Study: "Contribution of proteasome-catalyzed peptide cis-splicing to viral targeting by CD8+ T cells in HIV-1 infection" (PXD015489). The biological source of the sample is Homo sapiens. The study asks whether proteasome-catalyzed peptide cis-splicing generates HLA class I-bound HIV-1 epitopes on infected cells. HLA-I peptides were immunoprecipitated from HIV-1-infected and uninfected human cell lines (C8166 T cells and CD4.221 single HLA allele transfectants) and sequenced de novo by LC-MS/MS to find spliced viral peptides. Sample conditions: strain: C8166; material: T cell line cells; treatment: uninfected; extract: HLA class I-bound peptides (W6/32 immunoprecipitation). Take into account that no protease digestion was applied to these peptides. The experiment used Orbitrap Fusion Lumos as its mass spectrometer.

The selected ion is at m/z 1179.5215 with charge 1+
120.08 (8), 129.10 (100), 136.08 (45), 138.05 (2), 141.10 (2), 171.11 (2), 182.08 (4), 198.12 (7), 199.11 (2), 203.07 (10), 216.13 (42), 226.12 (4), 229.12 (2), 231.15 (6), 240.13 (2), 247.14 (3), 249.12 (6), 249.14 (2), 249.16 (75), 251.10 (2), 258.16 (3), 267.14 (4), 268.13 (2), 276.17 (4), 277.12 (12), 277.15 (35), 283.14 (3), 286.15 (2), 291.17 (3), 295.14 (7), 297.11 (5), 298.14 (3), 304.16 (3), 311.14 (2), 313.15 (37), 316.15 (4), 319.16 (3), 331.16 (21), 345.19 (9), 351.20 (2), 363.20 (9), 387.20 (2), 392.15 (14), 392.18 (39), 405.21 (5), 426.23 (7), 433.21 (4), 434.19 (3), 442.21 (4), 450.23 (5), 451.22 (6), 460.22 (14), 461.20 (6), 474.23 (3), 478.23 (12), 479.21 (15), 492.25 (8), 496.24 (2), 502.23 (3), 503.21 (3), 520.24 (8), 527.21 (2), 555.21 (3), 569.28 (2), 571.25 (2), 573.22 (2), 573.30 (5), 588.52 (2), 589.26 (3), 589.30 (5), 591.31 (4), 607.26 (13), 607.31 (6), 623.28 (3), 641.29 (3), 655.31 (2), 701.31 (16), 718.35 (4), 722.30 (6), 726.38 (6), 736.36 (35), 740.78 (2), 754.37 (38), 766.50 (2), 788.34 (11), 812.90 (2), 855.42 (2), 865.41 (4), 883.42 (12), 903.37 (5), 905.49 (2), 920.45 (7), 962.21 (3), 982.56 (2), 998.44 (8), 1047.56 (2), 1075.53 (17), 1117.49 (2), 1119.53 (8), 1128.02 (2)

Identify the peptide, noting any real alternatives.
YIDSKFEDY
Reliability: confident, 99%

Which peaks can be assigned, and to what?
ion	m/z
imm. F	120.08
imm. Y	136.08
y1	182.08
internal SK-H2O	198.12
internal DS	203.07
internal SK	216.13
internal ID	229.12
internal FE-CO	249.12
a2	249.16
internal KF	276.17
internal FE	277.12
b2	277.15
y2	297.11
internal IDS-H2O	298.14
internal DSK-H2O	313.15
internal IDS	316.15
internal DSK	331.16
internal SKF-H2O	345.19
internal SKF	363.20
internal KFE-H2O	387.20
internal FED	392.15
b3	392.18
internal KFE	405.21
a4	451.22
b4-H2O	461.20
internal DSKF	478.23
b4	479.21
internal SKFE	492.25
internal KFED	520.24
y4-H2O	555.21
y4	573.22
b5-H2O	589.30
b5	607.31
y5	701.31
a6	726.38
b6-H2O	736.36
b6	754.37
y6	788.34
a7	855.42
b7-H2O	865.41
b7	883.42
y7	903.37
b8	998.44

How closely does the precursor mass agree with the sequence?
Calculated m/z: 1179.5204; error: +0.9 ppm.